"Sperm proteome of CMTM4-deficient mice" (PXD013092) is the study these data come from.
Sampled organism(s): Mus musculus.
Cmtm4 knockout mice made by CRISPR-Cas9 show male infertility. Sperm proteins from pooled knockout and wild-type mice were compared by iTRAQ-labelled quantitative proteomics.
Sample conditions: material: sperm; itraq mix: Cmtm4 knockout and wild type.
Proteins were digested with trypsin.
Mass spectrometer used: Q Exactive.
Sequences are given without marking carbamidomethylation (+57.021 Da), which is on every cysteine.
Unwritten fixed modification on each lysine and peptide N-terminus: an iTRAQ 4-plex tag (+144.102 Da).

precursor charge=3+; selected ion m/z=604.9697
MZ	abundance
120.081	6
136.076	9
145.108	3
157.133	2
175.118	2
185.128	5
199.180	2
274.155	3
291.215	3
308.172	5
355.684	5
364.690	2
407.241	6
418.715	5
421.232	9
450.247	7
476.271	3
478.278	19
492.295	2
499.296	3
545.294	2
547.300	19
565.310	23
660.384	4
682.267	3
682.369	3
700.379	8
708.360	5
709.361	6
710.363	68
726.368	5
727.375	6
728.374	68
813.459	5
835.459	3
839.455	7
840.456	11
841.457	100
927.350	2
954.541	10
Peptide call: ASFPILLNMMCSER
P(correct): 0.90
Mods: only the fixed ones
Elemental formula: C75[13C]3H129N20[15N]O22S3
Calculated mass: 1811.8854 Da
Organism: Mus musculus
Observed mass: 1811.887 Da
Annotation:
175.118 y1
682.267 y5
927.350 y7
450.247 b3
547.300 b4
660.384 b5
120.081 imm. F
145.108 tag ion